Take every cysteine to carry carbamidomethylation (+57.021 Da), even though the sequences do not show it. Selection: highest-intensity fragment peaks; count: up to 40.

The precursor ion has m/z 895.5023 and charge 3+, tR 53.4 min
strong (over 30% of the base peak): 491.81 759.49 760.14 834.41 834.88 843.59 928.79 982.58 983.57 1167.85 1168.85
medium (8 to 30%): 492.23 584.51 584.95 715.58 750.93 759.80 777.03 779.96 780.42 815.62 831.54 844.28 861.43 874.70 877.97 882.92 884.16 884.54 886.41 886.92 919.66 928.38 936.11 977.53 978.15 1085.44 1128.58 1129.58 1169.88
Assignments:
- 584.51: y11^2+
- 759.49: b14^2+
- 815.62: y7
- 834.41: b16-H2O^2+
- 843.59: b16^2+
- 886.41: y8
- 1167.85: y11
- 1168.85: y11 iso1
Call: KLESSLKLYAPESAPALALNAQIEK (0.60)
Measured neutral mass: 2683.485 Da

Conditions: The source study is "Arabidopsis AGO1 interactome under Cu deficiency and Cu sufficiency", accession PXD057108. The biological material was derived from Arabidopsis thaliana. The study searches for proteins interacting with ARGONAUTE 1 (AGO1) in Arabidopsis seedlings grown under copper deficiency or copper sufficiency. Twin-Strep-tagged AGO1 complexes from independent transgenic lines were affinity purified and identified by tandem MS, with a TST-GFP line as a control for nonspecific binding. Experimental condition: strain: Col-0; material: seedlings; time: 12 days growth; extract: Strep-Tactin affinity purification of TST-AGO1 complexes. Peptides were produced with trypsin as the protease. Tandem mass spectra were obtained on Orbitrap Fusion by means of CID fragmentation. MS2 resolution: low (0.5 m/z tolerance).